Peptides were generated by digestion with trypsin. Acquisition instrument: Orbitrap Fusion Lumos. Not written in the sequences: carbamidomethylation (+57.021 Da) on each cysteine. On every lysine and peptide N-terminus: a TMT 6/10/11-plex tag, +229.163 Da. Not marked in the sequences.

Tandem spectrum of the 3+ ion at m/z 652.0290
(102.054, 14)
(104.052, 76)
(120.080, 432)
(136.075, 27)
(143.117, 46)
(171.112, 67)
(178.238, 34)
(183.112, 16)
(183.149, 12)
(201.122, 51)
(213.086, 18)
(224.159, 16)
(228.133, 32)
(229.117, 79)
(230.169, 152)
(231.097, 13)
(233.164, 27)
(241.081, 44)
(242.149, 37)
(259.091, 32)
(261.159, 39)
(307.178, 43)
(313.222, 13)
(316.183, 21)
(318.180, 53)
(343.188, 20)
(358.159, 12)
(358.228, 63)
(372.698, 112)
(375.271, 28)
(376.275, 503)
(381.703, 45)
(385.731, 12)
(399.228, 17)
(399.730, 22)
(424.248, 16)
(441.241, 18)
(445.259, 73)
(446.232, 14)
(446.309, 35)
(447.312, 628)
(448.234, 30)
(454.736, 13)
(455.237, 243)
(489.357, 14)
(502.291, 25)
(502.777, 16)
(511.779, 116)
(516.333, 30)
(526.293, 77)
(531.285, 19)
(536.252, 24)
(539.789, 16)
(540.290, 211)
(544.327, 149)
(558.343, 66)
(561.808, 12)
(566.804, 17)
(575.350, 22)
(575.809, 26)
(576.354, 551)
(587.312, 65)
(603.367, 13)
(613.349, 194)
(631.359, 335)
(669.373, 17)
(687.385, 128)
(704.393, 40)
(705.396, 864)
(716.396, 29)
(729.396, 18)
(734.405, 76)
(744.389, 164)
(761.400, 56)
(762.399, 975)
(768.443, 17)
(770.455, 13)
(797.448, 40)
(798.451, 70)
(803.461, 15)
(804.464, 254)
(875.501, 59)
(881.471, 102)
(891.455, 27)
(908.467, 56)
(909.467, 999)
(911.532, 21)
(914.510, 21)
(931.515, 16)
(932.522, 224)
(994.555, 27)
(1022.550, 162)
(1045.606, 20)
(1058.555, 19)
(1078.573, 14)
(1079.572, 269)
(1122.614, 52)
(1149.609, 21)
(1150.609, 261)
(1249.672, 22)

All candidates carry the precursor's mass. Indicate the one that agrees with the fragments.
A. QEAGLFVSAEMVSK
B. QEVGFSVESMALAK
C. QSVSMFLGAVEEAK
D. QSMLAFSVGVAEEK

C fits best. Matched b and y ions by option: 3 for A, 5 for B, 19 for C and 7 for D.

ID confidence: confident, 99%
Peak identities:
909.47	b6
762.40	b5
705.40	y4
447.31	y2
576.35	y3
376.28	y1
120.08	imm. F
631.36	b4
1079.57	b8
1150.61	b9
804.46	y5
932.52	y7
613.35	b4-H2O
744.39	b5-H2O
1022.55	b7
230.17	intact tag
544.33	b3
687.39	y4-H2O
881.47	a6
229.12	int. VE
104.05	imm. M
734.41	a5
445.26	b2
171.11	int. LG
558.34	y3-H2O
358.23	b1
875.50	y6
318.18	int. FLG
1122.61	a9
201.12	int. VE-CO
143.12	int. LG-CO
241.08	int. EE-H2O
261.16	int. FL
242.15	int. LGA
228.13	int. GAV
259.09	int. EE
516.33	a3
233.16	int. FL-CO
994.56	a7
891.46	b6-H2O
1249.67	b10
914.51	y7-H2O
1045.61	y8
224.16	y2^2
102.05	imm. E
603.37	a4
231.10	int. EE-CO
358.16	int. VEE